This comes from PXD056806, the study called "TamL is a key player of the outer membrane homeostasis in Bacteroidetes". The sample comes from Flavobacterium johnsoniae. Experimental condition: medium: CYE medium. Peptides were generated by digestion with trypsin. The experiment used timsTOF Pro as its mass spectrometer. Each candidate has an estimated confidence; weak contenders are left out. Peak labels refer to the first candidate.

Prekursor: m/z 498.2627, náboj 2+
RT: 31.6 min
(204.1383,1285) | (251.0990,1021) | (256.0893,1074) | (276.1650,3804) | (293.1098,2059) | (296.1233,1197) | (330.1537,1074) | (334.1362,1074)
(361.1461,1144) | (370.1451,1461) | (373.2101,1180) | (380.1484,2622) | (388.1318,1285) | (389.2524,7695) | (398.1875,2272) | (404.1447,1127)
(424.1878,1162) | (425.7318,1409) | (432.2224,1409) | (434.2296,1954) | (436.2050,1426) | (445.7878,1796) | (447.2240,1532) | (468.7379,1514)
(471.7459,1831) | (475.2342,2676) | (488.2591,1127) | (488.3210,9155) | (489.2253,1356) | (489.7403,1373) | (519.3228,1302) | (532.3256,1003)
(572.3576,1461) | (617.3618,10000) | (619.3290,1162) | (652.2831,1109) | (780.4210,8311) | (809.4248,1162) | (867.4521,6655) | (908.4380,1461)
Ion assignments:
- 251.10: internal-SY
- 276.17: y2
- 293.11: internal-YE
- 361.15: b4-H2O
- 389.25: y3
- 434.23: y7++
- 488.32: y4
- 489.74: parent-NH3++
- 617.36: y5
- 780.42: y6
- 867.45: y7
Proposed sequence: GASYEVLTR
Est. probability: 99%
Bond coverage: 6 of 8
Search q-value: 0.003
Precursor neutral mass: 994.511 Da
Termini: one end was not made by the enzyme
Stretches of unproven order: G1-A2, T8-R9